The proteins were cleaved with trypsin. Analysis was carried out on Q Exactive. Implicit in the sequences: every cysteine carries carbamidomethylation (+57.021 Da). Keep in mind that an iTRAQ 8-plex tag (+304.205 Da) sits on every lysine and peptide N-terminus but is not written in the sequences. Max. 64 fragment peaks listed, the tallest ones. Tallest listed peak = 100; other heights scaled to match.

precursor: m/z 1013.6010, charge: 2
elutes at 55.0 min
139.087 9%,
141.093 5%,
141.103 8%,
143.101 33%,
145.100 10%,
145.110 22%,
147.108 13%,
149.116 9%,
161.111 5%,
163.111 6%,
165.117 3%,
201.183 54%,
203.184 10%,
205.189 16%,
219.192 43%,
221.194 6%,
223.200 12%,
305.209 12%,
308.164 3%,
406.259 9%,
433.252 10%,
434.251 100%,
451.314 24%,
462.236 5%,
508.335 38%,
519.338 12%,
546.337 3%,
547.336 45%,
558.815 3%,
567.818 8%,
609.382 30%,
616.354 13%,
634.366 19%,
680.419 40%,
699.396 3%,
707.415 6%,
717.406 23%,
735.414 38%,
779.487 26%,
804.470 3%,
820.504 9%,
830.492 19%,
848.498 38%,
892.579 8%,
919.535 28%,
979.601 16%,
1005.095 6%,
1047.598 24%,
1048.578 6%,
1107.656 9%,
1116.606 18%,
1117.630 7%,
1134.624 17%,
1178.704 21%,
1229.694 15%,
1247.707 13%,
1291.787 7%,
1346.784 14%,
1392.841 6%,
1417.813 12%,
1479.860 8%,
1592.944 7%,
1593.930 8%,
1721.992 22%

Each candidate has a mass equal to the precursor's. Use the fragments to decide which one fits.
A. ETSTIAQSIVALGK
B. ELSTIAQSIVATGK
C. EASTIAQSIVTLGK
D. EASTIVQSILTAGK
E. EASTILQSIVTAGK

Answer: B
How many b and y ions match? 4 for A, 24 for B, 4 for C, 6 for D and 14 for E.

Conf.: 99%
Peak labels:
305.209  tag ion
406.259  a1
434.251  b1
451.314  y1
508.335  y2
519.338  a2
547.336  b2
609.382  y3
616.354  b3-H2O
634.366  b3
680.419  y4
707.415  a4
717.406  b4-H2O
735.414  b4
779.487  y5
820.504  a5
830.492  b5-H2O
848.498  b5
892.579  y6
919.535  b6
979.601  y7
1005.095  prec-NH3^2
1047.598  b7
1107.656  y8
1116.606  b8-H2O
1134.624  b8
1178.704  y9
1229.694  b9-H2O
1247.707  b9
1291.787  y10
1346.784  b10
1392.841  y11
1417.813  b11
1479.860  y12
1592.944  y13